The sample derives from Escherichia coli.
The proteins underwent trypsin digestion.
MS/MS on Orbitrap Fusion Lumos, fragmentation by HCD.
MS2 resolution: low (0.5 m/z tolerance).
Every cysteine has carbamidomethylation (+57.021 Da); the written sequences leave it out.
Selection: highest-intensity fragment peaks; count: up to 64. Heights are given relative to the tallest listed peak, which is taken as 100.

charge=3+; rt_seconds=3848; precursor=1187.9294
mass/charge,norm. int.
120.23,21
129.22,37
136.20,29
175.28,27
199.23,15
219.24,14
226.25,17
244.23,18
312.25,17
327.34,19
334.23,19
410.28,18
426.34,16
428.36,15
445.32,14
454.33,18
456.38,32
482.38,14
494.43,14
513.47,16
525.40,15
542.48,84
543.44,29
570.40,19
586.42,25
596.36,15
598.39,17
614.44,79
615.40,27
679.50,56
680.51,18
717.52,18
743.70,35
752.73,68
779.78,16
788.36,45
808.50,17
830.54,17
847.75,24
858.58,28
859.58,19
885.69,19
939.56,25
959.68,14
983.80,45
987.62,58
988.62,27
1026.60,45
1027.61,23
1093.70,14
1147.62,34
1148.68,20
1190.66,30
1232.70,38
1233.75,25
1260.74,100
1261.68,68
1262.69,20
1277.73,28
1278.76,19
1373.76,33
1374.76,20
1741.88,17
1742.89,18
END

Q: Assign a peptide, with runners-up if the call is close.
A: {"RAVEGTPFECLKDAFVGPTLIAYSMEHPGAAAR": "confident, 99%"}

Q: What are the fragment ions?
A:
ion	m/z
imm. F	120.23
a1	129.22
imm. Y	136.20
y1	175.28
b3	327.34
y5-NH3 or a4	428.36
y5	445.32
b4	456.38
b9^2+	494.43
b5	513.47
y6-NH3	525.40
y6	542.48
y6 M+1	543.44
a6	586.42
b6-H2O	596.36
b6	614.44
b6 M+1	615.40
y7	679.50
y7 M+1	680.51
b13^2+	752.73
b14^2+	788.36
y8	808.50
a8	830.54
b8	858.58
b8 M+1	859.58
y9	939.56
y27^3+	983.80
b9	987.62
b9 M+1	988.62
y10	1026.60
y10 M+1	1027.61
b10	1147.62
b10 M+1	1148.68
a11	1232.70
y12 or b11	1260.74
y13	1373.76
y13 M+1	1374.76
y17	1741.88
y17 M+1	1742.89

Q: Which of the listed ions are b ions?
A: b3, b4, b5, b6, b8, b9, b10, b13 and b14.

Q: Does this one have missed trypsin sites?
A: 2 altogether: after R1 and K12.

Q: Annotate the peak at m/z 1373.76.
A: m/z 1373.76 is y13: the last 13 residues (IAYSMEHPGAAAR), charge 1+.